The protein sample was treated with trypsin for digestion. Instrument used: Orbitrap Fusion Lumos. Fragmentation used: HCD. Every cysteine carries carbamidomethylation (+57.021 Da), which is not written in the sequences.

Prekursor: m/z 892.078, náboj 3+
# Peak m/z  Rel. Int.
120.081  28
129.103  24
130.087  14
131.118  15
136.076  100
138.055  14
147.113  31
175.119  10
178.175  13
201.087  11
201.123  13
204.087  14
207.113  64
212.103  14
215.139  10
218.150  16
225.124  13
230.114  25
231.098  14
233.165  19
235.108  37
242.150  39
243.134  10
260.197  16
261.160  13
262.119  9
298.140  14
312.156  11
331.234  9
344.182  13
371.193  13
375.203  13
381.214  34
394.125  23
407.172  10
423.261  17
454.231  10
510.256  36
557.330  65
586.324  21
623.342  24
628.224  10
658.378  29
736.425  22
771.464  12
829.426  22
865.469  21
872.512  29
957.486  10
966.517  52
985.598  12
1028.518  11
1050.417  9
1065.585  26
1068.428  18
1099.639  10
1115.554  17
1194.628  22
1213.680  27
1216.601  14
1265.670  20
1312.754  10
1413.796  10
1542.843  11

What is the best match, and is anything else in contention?
IFNFGTDEYANDATSAQGWYYLK - very strong

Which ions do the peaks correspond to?
147.113,y1
260.197,y2
423.261,y3
586.324,y4
829.426,y6
957.486,y7
1028.518,y8
1115.554,y9
1216.601,y10
261.160,b2
375.203,b3
129.103,y1-H2O
130.087,y1-NH3
233.165,a2
407.172,int GWY
120.081,imm(F)
136.076,imm(Y)
Looks chimeric with: AYYDDPNGTALTQAEVTELIEYAK/3 at m/z 892.44, with y2 218.150, b2 235.108, y3 381.214, y4 510.256, y5 623.342, b5 628.224, y6 736.425, y7 865.469, y8 966.517, y9 1065.585, b10 1068.428, y10 1194.628, y11 1265.670